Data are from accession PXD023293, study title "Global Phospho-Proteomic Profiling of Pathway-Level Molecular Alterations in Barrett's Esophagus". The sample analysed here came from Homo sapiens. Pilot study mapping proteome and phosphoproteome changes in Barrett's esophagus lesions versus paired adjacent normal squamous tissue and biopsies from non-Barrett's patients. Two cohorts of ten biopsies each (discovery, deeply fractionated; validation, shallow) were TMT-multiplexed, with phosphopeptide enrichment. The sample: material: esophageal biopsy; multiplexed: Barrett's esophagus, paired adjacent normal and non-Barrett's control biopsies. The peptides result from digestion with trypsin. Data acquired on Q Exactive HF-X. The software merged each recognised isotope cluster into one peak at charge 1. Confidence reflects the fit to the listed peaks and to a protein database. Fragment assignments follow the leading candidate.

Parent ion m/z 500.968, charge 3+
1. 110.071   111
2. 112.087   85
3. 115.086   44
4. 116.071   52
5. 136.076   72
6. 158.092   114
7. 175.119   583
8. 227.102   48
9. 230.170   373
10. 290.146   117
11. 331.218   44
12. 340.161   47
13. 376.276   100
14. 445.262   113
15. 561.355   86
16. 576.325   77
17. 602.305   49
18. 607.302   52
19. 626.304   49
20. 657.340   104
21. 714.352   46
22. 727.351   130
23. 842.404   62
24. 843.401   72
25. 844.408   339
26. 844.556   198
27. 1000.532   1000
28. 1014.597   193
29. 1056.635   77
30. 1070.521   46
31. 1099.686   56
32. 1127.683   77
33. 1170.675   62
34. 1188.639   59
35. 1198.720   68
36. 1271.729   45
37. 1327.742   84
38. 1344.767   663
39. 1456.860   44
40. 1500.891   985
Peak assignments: y1 +R = 175.119, y5 = 844.556, y7 +PD = 1056.635, y8 +N = 1170.675, b1 +[TMT6plex]-T = 331.218, b2 +N = 445.262, b4 +PD = 657.340, b5 +K[TMT6plex] = 1014.597, b6 +I = 1127.683, b7 +A = 1198.720, y1-NH3 = 158.092, a6 = 1099.686, precursor = 1500.891, imm R-NH3 = 112.087, intact tag = 230.170
Best candidate: [TMT6plex]-TNPDK[TMT6plex]IAQR [99%]
Elemental formula: C59[13C]8H115N17[15N]2O19 | Bonds covered: 7 of 8 | Precursor neutral mass: 1499.882 Da | Order taken from the database: P3-D4